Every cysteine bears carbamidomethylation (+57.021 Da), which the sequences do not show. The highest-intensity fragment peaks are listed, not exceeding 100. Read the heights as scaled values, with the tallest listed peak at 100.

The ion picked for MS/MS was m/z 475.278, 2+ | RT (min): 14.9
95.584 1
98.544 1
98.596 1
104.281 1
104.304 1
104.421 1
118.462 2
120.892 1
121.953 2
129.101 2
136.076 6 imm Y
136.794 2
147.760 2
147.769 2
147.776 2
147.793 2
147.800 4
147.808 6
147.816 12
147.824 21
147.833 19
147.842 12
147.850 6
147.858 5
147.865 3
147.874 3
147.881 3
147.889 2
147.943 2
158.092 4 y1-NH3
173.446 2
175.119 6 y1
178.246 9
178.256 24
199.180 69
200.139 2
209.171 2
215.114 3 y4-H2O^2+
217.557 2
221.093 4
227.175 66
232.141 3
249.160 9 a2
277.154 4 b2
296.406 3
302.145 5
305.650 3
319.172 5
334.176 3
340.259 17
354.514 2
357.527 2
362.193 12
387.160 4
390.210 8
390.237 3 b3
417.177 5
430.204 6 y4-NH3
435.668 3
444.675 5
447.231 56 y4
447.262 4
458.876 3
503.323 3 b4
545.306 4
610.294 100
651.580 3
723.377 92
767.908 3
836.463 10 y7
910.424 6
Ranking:
1) IYLLSNAR (0.50)
2) LIYLYHK (0.25)
Neutral mass: 948.541 Da

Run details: Sample species: Homo sapiens. The sample: material: blood plasma IgG; clinical group: healthy control. Enzymatic digestion was performed using trypsin. Run on Orbitrap Fusion Lumos, fragmented with HCD.